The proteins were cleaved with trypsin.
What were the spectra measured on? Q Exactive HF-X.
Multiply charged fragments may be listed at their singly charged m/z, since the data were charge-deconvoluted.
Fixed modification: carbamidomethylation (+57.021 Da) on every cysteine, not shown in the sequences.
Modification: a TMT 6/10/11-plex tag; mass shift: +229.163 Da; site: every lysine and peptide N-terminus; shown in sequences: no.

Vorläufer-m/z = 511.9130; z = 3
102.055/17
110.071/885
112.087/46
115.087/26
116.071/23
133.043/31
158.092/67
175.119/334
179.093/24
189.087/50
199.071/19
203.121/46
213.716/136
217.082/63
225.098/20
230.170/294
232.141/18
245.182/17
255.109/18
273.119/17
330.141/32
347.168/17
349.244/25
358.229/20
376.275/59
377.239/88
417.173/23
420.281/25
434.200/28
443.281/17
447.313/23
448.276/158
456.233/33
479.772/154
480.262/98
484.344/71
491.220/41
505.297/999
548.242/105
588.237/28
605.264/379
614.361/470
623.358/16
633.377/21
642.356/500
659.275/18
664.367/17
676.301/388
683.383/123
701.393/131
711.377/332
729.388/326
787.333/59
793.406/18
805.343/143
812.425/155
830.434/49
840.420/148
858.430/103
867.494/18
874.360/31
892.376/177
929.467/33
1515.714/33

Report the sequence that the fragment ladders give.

Neutral precursor mass: 1532.717 Da, from m/z 511.9130 at charge 3+.

y ladder from the C-terminus, baseline water + proton = 19.018:
y1 175.119: +156.101 = R
y3 347.168: +172.049 = a gap that may be D + G (this step gives no order)
y4 434.200: +87.032 = S
y5 491.220: +57.020 = G
y6 548.242: +57.022 = G
y7 605.264: +57.022 = G
y8 676.301: +71.037 = A
y9 805.343: +129.042 = E
y10 892.376: +87.033 = S
How far from the last y ion to MH+? 641.35 = an unassigned stretch

b series, N-terminal residue first, counted from a proton (1.007):
b1 377.239: +376.232 = F with the terminal +229.16
b2 448.276: +71.037 = A
b3 505.297: +57.021 = G
b4 642.356: +137.059 = H
b5 729.388: +87.032 = S
b6 858.430: +129.042 = E
b7 929.467: +71.037 = A

Result: FAGHSEAGGGS<172.049>R, incomplete where a mass is shown.

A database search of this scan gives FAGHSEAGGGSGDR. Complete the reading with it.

172.049 = GD (calculated 172.048)
Its calculated mass is 1532.717 Da, and the precursor gives 1532.717.

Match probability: 99%
Peak identities:
102.055	imm E
110.071	imm H
112.087	imm R-NH3
158.092	y(1)-NH3
175.119	y(1)
189.087	internal SE-CO
199.071	internal SE-H2O
217.082	internal SE
225.098	internal HS
230.170	intact tag
273.119	y(2)-NH3
330.141	y(3)-NH3
347.168	y(3)
349.244	a(1)
377.239	b(1)
417.173	y(4)-NH3
420.281	a(2)
434.200	y(4)
448.276	b(2)
456.233	b(7)-H2O²⁺
491.220	y(5)
505.297	b(3)
548.242	y(6)
588.237	y(7)-NH3
605.264	y(7)
614.361	a(4)
642.356	b(4)
659.275	y(8)-NH3
676.301	y(8)
701.393	a(5)
711.377	b(5)-H2O
729.388	b(5)
787.333	y(9)-H2O
805.343	y(9)
830.434	a(6)
840.420	b(6)-H2O
858.430	b(6)
874.360	y(10)-H2O
892.376	y(10)
929.467	b(7)